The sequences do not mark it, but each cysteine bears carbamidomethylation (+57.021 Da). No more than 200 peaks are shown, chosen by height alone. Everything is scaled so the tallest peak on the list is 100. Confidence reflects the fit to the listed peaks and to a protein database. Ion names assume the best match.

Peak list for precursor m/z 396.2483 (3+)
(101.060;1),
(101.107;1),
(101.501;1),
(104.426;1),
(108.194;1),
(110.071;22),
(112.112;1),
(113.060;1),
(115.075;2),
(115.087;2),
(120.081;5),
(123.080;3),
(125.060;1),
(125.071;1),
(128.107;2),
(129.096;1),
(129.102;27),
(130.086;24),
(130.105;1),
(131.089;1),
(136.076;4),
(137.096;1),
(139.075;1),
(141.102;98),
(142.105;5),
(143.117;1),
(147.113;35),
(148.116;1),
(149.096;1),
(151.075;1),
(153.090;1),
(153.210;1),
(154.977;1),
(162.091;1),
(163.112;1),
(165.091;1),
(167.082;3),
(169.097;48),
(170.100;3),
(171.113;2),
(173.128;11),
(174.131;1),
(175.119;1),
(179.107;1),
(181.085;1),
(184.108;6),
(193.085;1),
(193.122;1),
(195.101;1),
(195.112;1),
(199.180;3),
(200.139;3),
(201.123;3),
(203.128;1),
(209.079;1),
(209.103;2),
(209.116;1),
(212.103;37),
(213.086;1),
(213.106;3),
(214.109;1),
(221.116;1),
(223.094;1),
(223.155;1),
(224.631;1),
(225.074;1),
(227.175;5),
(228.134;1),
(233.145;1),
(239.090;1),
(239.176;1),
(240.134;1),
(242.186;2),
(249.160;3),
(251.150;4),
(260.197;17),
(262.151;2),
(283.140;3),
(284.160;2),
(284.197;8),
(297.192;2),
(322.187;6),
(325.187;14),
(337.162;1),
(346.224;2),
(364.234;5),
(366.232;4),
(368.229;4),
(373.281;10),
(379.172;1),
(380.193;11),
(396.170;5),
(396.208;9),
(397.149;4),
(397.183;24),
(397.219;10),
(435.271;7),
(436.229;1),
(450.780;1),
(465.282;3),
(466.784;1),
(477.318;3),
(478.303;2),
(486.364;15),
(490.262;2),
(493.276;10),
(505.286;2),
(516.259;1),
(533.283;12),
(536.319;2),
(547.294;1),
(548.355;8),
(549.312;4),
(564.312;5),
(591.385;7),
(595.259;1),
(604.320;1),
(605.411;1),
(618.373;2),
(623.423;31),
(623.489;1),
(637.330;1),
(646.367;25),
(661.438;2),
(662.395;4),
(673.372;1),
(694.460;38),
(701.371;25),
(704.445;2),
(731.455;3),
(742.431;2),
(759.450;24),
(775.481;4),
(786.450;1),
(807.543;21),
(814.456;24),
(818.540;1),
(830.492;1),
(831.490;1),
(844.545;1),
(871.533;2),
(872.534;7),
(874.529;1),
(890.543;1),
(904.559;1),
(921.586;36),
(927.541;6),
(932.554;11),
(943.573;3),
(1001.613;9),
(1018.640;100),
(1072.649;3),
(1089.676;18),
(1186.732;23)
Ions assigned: 147.11 -> y1+ +K, 260.20 -> y2+ +L, 373.28 -> y3+ +L, 486.36 -> y4+ +L, 623.42 -> y5+ +H, 694.46 -> y6+ +A, 807.54 -> y7+ +I, 921.59 -> y8+ +N, 1018.64 -> y9+ +P, 1089.68 -> y10+ +A, 169.10 -> b2+ +PA, 380.19 -> b4+ +PN, 493.28 -> b5+ +I, 564.31 -> b6+ +A, 701.37 -> b7+ +H, 814.46 -> b8+ +L, 927.54 -> b9+ +L, 129.10 -> y1-H2O+, 130.09 -> y1-NH3+, 242.19 -> y2-H2O+, 904.56 -> y8-NH3+, 1001.61 -> y9-NH3+, 1072.65 -> y10-NH3+, 141.10 -> a2+, 465.28 -> a5+, 536.32 -> a6+, 673.37 -> a7+, 1186.73 -> precursor+, 184.11 -> internal PN-CO, 199.18 -> internal LL-CO, 200.14 -> internal NI-CO, 209.10 -> internal AH, 212.10 -> internal PN, 223.16 -> internal HL-CO, 227.18 -> internal LL, 228.13 -> internal NI, 251.15 -> internal HL, 283.14 -> internal APN, 322.19 -> internal IAH, 325.19 -> internal PNI, 364.23 -> internal HLL, 435.27 -> internal IAHL, 436.23 -> internal NIAH, 477.32 -> internal HLLL, 533.28 -> internal PNIAH, 646.37 -> internal PNIAHL, 101.11 -> Imm-K, 110.07 -> Imm-H, 130.11 -> y1-H2O+ M+1, 131.09 -> y1-NH3+ M+1, 142.11 -> a2+ M+1, 148.12 -> y1+ M+1, 170.10 -> b2+ M+1, 213.11 -> internal PN M+1, 214.11 -> internal PN M+2
Putative peptide: PAPNIAHLLLK [near certain]
Elemental formula: C56H95N15O13; Error: -0.3 ppm; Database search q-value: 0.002; Neutral mass: 1185.723 Da

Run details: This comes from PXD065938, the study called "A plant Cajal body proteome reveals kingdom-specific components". Source species: Nicotiana benthamiana. Recorded for this sample: material: leaf nuclear fractions and isolated Cajal bodies; extract: fluorescence-activated sorted nuclei and particles, crosslink reversed; method: label-free, Orbitrap Exploris 480, top20 HCD; pooled peak list. The proteins were cleaved with trypsin. The peak lists were processed by MaxQuant, which moves fragments of known charge to their 1+ m/z.